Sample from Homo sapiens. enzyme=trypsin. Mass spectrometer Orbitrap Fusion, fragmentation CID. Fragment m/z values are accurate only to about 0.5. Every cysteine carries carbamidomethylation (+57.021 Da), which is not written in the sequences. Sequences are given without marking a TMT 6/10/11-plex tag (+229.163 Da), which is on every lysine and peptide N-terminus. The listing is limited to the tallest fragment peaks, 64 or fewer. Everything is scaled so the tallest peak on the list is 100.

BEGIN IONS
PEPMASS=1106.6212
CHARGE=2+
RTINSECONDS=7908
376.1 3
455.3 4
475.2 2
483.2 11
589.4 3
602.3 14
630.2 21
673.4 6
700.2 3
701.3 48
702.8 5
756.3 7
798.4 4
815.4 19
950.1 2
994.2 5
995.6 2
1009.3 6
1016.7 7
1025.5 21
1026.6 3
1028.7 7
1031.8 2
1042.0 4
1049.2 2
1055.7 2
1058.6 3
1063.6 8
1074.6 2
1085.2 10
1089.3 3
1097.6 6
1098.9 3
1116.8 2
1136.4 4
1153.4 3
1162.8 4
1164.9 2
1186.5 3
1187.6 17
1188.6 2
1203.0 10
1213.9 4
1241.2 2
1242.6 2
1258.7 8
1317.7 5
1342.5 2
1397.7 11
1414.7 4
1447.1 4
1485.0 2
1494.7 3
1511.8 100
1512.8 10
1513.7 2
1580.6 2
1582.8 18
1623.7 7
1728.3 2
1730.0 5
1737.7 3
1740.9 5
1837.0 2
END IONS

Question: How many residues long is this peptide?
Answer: 16 amino acid residues.

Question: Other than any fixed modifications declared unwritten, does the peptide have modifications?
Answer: No, none.

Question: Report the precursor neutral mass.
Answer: 2211.228 Da, where the mass equals 2 times (m/z − 1.00728).

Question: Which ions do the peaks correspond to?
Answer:
376.1 y1
455.3 a3
475.2 y2
483.2 b3
589.4 y3
602.3 a4
630.2 b4
673.4 a5
701.3 b5
756.3 y11++
815.4 y5
1025.5 y7
1026.6 y7 isotope
1058.6 b8
1097.6 precursor-H2O++
1187.6 b9
1188.6 b9 isotope
1317.7 y9
1397.7 b11
1414.7 y10
1511.8 y11
1512.8 y11 isotope
1582.8 y12
1623.7 b13
1730.0 y13
1837.0 b15

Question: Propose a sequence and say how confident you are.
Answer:
#1 GPVFAPPYEPLPENVK	0.99

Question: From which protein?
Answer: DNA topoisomerase 1 (TOP1, P11387), residues 224 to 239.